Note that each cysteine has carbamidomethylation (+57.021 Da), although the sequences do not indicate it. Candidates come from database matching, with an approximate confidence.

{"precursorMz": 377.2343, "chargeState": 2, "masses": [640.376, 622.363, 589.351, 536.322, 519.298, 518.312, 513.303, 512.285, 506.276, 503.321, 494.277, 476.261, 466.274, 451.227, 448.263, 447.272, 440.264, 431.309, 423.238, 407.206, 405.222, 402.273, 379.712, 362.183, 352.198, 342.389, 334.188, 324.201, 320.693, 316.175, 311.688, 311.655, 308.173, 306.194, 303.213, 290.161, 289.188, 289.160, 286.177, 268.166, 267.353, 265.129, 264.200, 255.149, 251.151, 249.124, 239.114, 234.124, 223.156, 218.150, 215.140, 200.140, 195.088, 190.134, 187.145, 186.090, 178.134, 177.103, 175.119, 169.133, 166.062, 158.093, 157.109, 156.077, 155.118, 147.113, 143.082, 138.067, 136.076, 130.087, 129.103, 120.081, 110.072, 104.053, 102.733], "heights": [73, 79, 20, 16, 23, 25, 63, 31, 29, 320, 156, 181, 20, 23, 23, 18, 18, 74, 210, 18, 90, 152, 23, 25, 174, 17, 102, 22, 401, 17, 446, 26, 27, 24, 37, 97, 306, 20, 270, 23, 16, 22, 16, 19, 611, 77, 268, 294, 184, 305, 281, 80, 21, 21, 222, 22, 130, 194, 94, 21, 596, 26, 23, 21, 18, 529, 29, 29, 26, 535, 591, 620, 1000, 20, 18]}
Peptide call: LHTAIAK [toss-up]; else LHATIAK [long shot]
The peaks leave doubt about the order of one residue pair.
Neutral mass: 752.454 Da
What each peak is (first sequence):
m/z 147.113: y1
m/z 218.150: y2
m/z 402.273: y4
m/z 503.321: y5
m/z 640.376: y6
m/z 320.693: y6^2
m/z 251.151: b2
m/z 352.198: b3
m/z 423.238: b4
m/z 536.322: b5
m/z 129.103: y1-H2O
m/z 130.087: y1-NH3
m/z 200.140: y2-H2O
m/z 622.363: y6-H2O
m/z 311.688: y6-H2O^2
m/z 334.188: b3-H2O
m/z 405.222: b4-H2O
m/z 518.312: b5-H2O
m/z 589.351: b6-H2O
m/z 223.156: a2
m/z 324.201: a3
m/z 239.114: internal-HT
m/z 268.166: internal-TAI-H2O
m/z 286.177: internal-TAI
m/z 110.072: imm(H)

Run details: The biological source of the sample is Neurospora crassa. Recorded for this sample: strain: FGSC 2489; genotype: wild type; medium: Vogel's salts, pre-grown on 2% sucrose; treatment: D-xylose; dose: 2 mM; time: 2 minute. The peptides come from proteins digested with trypsin. Spectra from Q Exactive.